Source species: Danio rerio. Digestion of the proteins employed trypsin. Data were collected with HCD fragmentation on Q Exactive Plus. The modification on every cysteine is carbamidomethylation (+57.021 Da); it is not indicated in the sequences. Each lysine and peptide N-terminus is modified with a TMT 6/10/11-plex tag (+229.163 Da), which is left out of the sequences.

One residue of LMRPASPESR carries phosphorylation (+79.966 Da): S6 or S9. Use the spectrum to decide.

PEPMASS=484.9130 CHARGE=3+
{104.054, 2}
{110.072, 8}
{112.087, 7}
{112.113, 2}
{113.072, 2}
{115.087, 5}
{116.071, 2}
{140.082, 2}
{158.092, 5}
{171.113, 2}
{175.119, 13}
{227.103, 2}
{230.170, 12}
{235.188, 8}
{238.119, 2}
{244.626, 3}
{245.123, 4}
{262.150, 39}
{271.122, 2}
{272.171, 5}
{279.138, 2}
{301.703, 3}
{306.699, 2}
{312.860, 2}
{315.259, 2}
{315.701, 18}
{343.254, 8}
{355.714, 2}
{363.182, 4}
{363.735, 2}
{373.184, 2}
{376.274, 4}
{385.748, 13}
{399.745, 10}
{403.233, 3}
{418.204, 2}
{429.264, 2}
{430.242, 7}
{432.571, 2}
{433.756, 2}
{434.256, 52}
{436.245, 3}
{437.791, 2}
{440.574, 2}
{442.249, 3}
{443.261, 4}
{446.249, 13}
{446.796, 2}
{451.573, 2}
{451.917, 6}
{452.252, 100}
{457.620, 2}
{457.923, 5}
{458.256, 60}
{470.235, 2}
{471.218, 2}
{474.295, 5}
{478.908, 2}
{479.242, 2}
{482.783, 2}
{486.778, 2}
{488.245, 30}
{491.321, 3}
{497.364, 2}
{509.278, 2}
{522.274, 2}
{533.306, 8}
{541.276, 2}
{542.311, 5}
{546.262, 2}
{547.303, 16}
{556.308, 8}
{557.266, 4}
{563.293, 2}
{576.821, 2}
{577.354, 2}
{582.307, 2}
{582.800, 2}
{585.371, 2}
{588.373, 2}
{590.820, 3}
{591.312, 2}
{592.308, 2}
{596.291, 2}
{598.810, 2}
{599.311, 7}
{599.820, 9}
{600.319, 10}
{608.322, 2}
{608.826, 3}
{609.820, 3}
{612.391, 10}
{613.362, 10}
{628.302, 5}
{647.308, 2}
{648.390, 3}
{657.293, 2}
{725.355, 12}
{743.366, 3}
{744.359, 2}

Modified at S6: LMRPAS(+79.97)PESR. The fragment evidence, y4++ at 244.626, y2 at 262.150 and y4 at 488.245, agrees with S6 but not with S9.

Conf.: very high, 99%
Labelled peaks:
- 104.054: M immonium
- 112.087: R-NH3 immonium
- 158.092: y1-NH3
- 175.119: y1
- 227.103: int PE
- 230.170: whole tag
- 244.626: y4++
- 245.123: y2-NH3
- 262.150: y2
- 279.138: y5-H3PO4++
- 306.699: b3-H2O++
- 315.259: a1
- 315.701: b3++
- 343.254: b1
- 355.714: b4-NH3++
- 363.182: y7-H3PO4++
- 373.184: y3-H2O
- 399.745: b5++
- 434.256: b6-H3PO4++
- 452.252: prec-H3PO4+++
- 470.235: y4-H2O
- 471.218: y4-NH3
- 474.295: b2
- 478.908: prec-H2O+++
- 479.242: prec-H2O+++ 13C
- 482.783: b7-H3PO4++
- 488.245: y4
- 547.303: b8-H3PO4++
- 557.266: y5-H3PO4
- 590.820: b9-H3PO4++
- 596.291: b8++
- 613.362: b3-NH3
- 628.302: y6-H3PO4
- 725.355: y7-H3PO4